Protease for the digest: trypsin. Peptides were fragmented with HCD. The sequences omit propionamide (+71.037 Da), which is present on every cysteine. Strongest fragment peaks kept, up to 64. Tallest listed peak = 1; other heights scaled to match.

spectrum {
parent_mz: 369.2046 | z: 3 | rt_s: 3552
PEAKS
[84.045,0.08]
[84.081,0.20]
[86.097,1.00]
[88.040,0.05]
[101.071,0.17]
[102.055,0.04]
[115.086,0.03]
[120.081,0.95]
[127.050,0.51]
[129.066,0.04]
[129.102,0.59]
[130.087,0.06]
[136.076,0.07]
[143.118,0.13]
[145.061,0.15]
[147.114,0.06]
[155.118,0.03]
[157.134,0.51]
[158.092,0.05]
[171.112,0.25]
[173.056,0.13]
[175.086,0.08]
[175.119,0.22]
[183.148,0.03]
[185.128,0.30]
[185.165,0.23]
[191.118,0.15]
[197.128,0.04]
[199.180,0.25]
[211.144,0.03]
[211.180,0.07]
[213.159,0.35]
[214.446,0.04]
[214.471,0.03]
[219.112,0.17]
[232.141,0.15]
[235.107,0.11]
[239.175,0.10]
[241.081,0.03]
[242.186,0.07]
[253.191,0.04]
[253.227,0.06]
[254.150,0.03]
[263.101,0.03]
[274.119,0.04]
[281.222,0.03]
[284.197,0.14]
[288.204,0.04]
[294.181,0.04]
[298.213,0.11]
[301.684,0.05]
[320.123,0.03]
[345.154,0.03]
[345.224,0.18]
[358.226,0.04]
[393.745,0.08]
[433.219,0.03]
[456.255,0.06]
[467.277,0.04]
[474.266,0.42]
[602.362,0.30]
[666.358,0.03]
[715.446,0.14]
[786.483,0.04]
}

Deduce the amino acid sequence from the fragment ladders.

Charge 3+ and m/z 369.2046 put the neutral mass of the precursor at 1104.592 Da.

y ladder, starting at 19.018 for water plus a proton, read from the C-terminus:
y1 175.119: +156.101 = R
y2 232.141: +57.022 = G
y3 345.224: +113.083 = L/I
y4 474.266: +129.042 = E
y5 602.362: +128.096 = K
y6 715.446: +113.084 = L/I
y7 786.483: +71.037 = A
Beyond the last y ion, up to the whole peptide (MH+): 319.12 = an unassigned stretch

b series, reading in from the N-terminus, initial value a proton (1.007):
b2 173.056: +172.049 = a gap that could be D + G
b3 320.123: +147.067 = F

That gives <172.049>FALKELGR; these steps do not settle the rest. Read L as L or I.

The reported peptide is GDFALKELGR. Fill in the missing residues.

GD weighs 172.048, for the gap of 172.049.
Calculated mass 1104.593 Da; observed 1104.592 Da.

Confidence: almost certain, 99%
Matched peaks: 175.119 y1; 232.141 y2; 345.224 y3; 474.266 y4; 602.362 y5; 301.684 y5++; 715.446 y6; 358.226 y6++; 786.483 y7; 393.745 y7++; 467.277 y8++; 173.056 b2; 320.123 b3; 158.092 y1-NH3; 456.255 y4-H2O; 145.061 a2; 143.118 LG-CO internal; 157.134 AL-CO internal; 171.112 LG internal; 185.128 AL internal; 191.118 FA-CO internal; 219.112 FA internal; 235.107 DF-CO internal; 242.186 LK internal; 263.101 DF internal; 84.045 imm(E-H2O); 84.081 imm(K-NH3); 86.097 imm(L/I); 88.040 imm(D); 102.055 imm(E); 120.081 imm(F)